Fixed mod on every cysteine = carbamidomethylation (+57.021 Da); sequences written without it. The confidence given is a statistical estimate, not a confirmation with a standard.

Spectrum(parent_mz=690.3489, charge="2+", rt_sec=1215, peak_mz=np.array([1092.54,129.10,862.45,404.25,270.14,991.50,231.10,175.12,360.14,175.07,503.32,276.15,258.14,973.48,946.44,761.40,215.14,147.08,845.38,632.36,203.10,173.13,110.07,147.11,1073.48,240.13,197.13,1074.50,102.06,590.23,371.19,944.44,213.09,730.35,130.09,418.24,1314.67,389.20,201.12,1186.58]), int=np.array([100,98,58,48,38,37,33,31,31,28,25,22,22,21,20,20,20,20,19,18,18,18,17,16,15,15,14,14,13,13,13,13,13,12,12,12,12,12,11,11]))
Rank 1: SSITETEEVKEK
Match probability: 0.99
Modifications: none
Error: +0.4 ppm
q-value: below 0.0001
Precursor neutral mass: 1378.683 Da
Order not shown by the fragments: none
Labelled peaks:
| m/z | ion |
|---|---|
| 102.06 | imm. E |
| 129.10 | y(1)-H2O |
| 130.09 | y(1)-NH3 |
| 147.08 | a(2) |
| 147.11 | y(1) |
| 173.13 | SI-CO internal |
| 175.07 | b(2) |
| 197.13 | IT-H2O internal |
| 201.12 | SI internal |
| 203.10 | TE-CO internal |
| 213.09 | TE-H2O internal |
| 215.14 | IT internal |
| 231.10 | TE internal |
| 258.14 | y(2)-H2O |
| 270.14 | b(3)-H2O |
| 276.15 | y(2) |
| 360.14 | ETE internal |
| 371.19 | b(4)-H2O |
| 389.20 | b(4) |
| 404.25 | y(3) |
| 503.32 | y(4) |
| 632.36 | y(5) |
| 761.40 | y(6) |
| 862.45 | y(7) |
| 973.48 | y(8)-H2O |
| 991.50 | y(8) |
| 1092.54 | y(9) |

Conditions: Material from Schistosoma mansoni was analysed. Experimental condition: material: male posterior third (back end); time: adult, 45 days after mouse infection; sex: male. For digestion, trypsin was used.